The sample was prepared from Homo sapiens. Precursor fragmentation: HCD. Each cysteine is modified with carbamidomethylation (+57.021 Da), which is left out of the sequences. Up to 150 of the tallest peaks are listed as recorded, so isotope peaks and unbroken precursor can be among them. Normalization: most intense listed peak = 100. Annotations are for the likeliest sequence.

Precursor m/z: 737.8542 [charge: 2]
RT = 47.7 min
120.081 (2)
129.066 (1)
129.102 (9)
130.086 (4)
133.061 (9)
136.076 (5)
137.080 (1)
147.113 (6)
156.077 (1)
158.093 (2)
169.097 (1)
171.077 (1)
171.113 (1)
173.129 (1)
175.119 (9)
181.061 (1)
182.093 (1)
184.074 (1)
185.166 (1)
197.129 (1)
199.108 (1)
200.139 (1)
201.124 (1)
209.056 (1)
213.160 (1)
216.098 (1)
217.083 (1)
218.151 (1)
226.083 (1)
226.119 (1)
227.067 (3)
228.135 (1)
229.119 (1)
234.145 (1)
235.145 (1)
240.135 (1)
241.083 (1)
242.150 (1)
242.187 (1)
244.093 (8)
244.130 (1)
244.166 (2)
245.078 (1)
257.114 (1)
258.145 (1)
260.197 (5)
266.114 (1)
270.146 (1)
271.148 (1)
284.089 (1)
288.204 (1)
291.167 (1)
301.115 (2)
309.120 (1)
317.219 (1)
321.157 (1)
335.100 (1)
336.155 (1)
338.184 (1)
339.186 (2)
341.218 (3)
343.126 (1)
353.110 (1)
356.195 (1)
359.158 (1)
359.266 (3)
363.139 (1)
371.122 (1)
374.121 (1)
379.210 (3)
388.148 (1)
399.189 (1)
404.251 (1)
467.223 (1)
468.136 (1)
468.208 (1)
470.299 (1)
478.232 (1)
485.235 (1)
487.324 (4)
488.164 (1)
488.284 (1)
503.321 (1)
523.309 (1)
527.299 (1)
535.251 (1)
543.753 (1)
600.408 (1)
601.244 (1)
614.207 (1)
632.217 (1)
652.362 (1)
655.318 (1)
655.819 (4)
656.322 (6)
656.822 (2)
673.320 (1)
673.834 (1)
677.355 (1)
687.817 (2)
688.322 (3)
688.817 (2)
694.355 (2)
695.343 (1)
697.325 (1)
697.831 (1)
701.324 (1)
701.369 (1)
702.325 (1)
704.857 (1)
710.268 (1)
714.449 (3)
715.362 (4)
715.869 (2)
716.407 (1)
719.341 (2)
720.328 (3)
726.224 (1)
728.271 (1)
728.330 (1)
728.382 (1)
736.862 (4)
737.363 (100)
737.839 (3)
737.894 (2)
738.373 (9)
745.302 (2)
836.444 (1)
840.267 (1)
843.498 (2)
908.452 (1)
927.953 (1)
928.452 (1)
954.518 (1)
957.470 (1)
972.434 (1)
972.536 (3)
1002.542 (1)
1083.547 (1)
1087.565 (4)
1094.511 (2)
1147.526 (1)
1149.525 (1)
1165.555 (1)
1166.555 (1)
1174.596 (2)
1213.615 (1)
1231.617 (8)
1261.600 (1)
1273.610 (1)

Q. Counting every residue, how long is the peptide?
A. Number of residues: 13.

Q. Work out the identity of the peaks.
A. 147.113 = y1 +K, 260.197 = y2 +L, 359.266 = y3 +V, 487.324 = y4 +Q, 600.408 = y5 +I, 714.449 = y6 +N, 843.498 = y7 +E, 972.536 = y8 +E, 1087.565 = y9 +D, 1174.596 = y10 +S, 1231.617 = y11 +G, 244.093 = b2 +DQ, 301.115 = b3 +G, 388.148 = b4 +S, 632.217 = b6 +DE, 129.102 = y1-H2O, 130.086 = y1-NH3, 242.187 = y2-H2O, 470.299 = y4-NH3, 954.518 = y8-H2O, 1213.615 = y11-H2O, 226.083 = b2-H2O, 227.067 = b2-NH3, 284.089 = b3-NH3, 371.122 = b4-NH3, 614.207 = b6-H2O, 216.098 = a2, 341.218 = internal-IQV, 356.195 = internal-NIQ, 374.121 = internal-DEE, 485.235 = internal-ENIQ, 488.164 = internal-DEEN

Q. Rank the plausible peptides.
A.
1) DQGSDEENIQVLK [99%]